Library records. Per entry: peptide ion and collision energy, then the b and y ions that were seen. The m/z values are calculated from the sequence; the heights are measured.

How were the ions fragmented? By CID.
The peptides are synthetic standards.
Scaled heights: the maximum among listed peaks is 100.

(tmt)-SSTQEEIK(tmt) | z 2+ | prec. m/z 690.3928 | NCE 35
317.202/15 = b1; 376.276/100 = y1; 404.234/15 = b2; 488.779/15 = y6^2; 489.360/76 = y2; 505.282/26 = b3; 532.295/3 = y7^2; 618.402/65 = y3; 633.341/41 = b4; 747.445/35 = y4;
762.383/65 = b5; 875.504/18 = y5; 891.426/91 = b6; 976.551/24 = y6; 1004.510/65 = b7; 1063.583/26 = y7

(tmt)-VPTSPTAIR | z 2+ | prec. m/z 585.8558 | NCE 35
175.119/2 = y1; 230.648/34 = y4^2; 329.239/48 = b1; 527.339/1 = b3; 557.341/2 = y5; 614.371/3 = b4; 644.373/1 = y6; 745.420/1 = y7; 812.472/2 = b6; 842.473/100 = y8;
883.509/6 = b7; 996.593/6 = b8

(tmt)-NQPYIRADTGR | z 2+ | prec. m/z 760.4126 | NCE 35
333.188/59 = y3; 338.180/2 = y6^2; 344.213/7 = b1; 394.722/1 = y7^2; 448.215/4 = y4; 472.272/11 = b2; 476.254/1 = y8^2; 501.290/2 = b6^2; 519.252/4 = y5; 524.780/3 = y9^2;
536.809/1 = b7^2; 569.324/2 = b3; 588.810/6 = y10^2; 594.322/20 = b8^2; 644.846/5 = b9^2; 673.357/20 = b10^2; 675.353/5 = y6; 732.388/11 = b4; 845.472/5 = b5; 951.501/4 = y8;
1001.573/4 = b6; 1048.553/7 = y9; 1072.610/2 = b7; 1187.637/100 = b8; 1288.685/1 = b9; 1345.706/5 = b10

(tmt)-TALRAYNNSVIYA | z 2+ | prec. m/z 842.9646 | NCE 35
567.317/3 = b8^2; 610.833/21 = b9^2; 660.367/64 = b10^2; 716.909/100 = b11^2; 798.441/42 = b12^2; 905.541/2 = b6; 1019.584/1 = b7; 1133.626/1 = b8; 1220.658/2 = b9; 1319.727/9 = b10;
1354.711/1 = y12; 1432.811/6 = b11

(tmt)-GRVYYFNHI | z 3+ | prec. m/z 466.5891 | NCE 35
222.150/1 = b2^2; 269.161/4 = y2; 353.216/1 = b4^2; 383.204/1 = y3; 428.703/100 = y6^2; 434.748/4 = b5^2; 443.293/2 = b2; 508.282/4 = b6^2; 530.272/1 = y4; 556.288/3 = y8^2;
565.303/81 = b7^2; 633.833/90 = b8^2; 693.336/1 = y5; 1129.599/1 = b7